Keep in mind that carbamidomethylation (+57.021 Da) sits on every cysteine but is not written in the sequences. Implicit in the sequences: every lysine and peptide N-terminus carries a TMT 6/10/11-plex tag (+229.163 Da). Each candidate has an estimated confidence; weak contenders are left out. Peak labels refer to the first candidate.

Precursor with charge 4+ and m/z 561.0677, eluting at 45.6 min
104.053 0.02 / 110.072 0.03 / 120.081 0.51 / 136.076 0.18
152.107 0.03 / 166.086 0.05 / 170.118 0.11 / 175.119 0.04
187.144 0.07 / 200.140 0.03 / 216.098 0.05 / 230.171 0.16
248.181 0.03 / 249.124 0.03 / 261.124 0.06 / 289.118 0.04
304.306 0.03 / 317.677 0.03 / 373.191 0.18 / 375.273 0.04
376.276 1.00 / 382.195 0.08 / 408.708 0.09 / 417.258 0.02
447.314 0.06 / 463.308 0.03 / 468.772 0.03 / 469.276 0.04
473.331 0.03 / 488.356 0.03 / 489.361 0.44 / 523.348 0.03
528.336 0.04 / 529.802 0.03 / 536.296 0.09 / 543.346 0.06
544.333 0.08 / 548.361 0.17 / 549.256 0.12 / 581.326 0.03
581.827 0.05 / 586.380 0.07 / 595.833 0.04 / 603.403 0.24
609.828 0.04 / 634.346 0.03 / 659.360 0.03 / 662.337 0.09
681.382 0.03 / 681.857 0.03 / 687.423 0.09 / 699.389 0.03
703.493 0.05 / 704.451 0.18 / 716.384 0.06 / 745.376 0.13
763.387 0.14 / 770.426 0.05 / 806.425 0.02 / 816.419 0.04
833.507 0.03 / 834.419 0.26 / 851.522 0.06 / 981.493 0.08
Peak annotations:
| m/z | ion |
|---|---|
| 376.276 | y1 |
| 447.314 | y2 |
| 548.361 | y3 |
| 681.382 | b5 |
| 536.296 | b9²⁺ |
| 609.828 | b10²⁺ |
| 659.360 | b11²⁺ |
| 716.384 | b12²⁺ |
| 110.072 | immonium H |
| 120.081 | immonium F |
| 136.076 | immonium Y |
| 230.171 | intact tag |
First choice: VAGHSLGYGFVNYVTAK
Confidence: 99%
PTMs: only the fixed ones; Precursor mass error: +2.6 ppm; Share of listed intensity explained: 39%; Backbone bonds with an ion: 8 of 16; Source protein: ELAV-like protein 1 (Elavl1, B5DF91); Protein positions: 56-72; Precursor neutral mass: 2240.242 Da; Residues whose order the peaks leave open: V1-S5, L6-G9, Y13-V14

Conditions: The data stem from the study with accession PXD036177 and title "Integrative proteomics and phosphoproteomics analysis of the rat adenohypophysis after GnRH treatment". Sample source (organism): Rattus norvegicus. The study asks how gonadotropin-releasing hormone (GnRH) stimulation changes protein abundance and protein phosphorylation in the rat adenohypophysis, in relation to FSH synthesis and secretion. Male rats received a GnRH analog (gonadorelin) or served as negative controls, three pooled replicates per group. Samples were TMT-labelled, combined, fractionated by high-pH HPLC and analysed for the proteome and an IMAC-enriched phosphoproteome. Sample conditions: material: adenohypophysis; multiplexed conditions: negative control and GnRH (gonadorelin) treated. The proteins underwent trypsin digestion. Instrument used: Q Exactive HF. Fragmentation used: HCD.